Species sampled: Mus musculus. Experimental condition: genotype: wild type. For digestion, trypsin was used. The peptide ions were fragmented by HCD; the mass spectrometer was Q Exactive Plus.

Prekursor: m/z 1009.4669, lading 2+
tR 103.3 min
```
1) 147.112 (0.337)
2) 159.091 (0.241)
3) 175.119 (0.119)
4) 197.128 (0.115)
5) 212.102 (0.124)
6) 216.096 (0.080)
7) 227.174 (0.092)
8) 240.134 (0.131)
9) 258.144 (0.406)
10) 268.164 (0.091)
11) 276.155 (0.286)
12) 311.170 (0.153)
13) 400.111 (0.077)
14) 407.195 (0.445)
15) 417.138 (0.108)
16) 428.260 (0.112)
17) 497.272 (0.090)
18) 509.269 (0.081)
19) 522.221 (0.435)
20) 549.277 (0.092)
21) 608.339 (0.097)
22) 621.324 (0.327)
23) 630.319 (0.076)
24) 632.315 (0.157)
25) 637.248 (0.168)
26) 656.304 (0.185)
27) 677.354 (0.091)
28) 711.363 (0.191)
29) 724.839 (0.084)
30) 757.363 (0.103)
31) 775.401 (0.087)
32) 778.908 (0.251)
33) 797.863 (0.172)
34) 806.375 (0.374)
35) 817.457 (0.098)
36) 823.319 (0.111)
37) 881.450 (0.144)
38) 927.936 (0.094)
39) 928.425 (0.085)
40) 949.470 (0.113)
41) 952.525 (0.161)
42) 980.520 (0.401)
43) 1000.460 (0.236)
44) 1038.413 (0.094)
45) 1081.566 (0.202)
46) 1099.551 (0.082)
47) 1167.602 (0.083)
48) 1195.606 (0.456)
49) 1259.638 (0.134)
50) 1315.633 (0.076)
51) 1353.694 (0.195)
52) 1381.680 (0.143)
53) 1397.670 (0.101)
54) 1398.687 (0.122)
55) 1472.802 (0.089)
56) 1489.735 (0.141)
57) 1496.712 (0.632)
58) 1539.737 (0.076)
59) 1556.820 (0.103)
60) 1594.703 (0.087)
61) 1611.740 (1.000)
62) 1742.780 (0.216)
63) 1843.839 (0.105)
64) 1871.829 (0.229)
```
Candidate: YPIEH(+57.02)GIITNWDDMEK, probability 0.55; YPIE(+57.02)HGIITNWDDMEK, probability 0.05; other, probability 0.40
Neutral mass: 2016.919 Da
Peaks accounted for, taking the likeliest candidate: 1611.740 b13; 1496.712 b12; 1195.606 b10; 407.195 y3; 522.221 y4; 258.144 y2-H2O; 980.520 b8; 806.375 b13++; 147.112 y1; 276.155 y2; 159.091 immonium W; 1000.460 prec-H2O++; 1871.829 b15; 1742.780 b14; 1081.566 b9; 1353.694 a11; 797.863 b13-NH3++; 637.248 y5; 952.525 a8; 1381.680 b11; 823.319 y6; 417.138 internal-WDD; 1843.839 a15; 927.936 y15++; 1038.413 y8; 227.174 internal-II; 1594.703 b13-NH3; 216.096 internal-TN